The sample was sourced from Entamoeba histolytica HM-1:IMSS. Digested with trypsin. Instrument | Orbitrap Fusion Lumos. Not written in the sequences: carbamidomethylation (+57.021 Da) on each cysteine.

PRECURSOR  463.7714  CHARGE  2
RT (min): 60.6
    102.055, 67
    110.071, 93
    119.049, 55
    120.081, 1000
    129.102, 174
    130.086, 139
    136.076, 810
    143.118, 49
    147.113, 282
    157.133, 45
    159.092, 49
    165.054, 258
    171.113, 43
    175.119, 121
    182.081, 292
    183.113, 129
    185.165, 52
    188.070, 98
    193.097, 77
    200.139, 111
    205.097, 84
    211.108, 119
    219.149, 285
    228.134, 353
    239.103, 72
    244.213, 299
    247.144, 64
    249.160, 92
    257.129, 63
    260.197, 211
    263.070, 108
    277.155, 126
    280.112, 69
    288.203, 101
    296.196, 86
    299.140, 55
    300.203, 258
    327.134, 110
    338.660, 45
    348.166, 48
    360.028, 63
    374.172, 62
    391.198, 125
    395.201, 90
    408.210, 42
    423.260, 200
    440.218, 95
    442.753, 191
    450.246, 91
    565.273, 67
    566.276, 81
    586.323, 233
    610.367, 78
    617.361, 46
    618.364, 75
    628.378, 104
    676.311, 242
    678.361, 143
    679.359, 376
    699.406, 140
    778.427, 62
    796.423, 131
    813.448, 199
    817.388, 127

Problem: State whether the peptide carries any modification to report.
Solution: No, there is none to report.

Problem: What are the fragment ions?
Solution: 136.08 is imm(Y), 228.13 is b2, 147.11 is y1, 586.32 is y4, 260.20 is y2, 423.26 is y3, 813.45 is y6, 129.10 is y1-H2O, 699.41 is y5, 130.09 is y1-NH3, 796.42 is y6-NH3, 391.20 is int NIY, 211.11 is b2-NH3, 200.14 is a2, 440.22 is int IYY

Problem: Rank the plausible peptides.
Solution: LNIYYLK, probability 99%

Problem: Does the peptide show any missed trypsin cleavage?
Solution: No missed cleavages.